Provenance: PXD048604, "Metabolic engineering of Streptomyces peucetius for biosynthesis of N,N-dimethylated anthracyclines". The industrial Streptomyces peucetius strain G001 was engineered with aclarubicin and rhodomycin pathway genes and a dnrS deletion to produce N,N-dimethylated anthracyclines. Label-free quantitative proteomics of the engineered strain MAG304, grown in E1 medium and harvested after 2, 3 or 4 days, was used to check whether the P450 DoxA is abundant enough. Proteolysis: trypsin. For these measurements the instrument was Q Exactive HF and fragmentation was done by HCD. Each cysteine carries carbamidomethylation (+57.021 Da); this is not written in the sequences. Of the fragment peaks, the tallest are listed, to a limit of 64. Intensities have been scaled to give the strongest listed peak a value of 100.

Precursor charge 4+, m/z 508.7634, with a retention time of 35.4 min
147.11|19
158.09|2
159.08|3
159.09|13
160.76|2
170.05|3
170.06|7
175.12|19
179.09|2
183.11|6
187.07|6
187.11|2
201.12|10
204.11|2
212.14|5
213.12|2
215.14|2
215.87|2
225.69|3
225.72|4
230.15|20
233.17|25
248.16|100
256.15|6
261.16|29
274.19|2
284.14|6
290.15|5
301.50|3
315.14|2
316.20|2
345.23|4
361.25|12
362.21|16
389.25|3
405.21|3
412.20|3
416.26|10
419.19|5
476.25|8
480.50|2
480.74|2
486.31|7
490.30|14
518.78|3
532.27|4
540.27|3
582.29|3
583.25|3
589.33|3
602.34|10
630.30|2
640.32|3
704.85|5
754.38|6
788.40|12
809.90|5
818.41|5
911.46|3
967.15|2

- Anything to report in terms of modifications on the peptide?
  No modification to report.

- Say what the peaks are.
  158.09 → y1-NH3
159.09 → Imm-W
175.12 → y1
290.15 → y2
419.19 → y3
480.50 → y15^4
518.78 → y8^2
532.27 → y4
640.32 → y10^2
704.85 → y11^2
754.38 → y12^2
809.90 → y13-NH3^2
818.41 → y13^2
911.46 → y14^2

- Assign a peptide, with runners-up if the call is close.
  * IPWQVEQDRKGYIEDR [almost certain, 99%]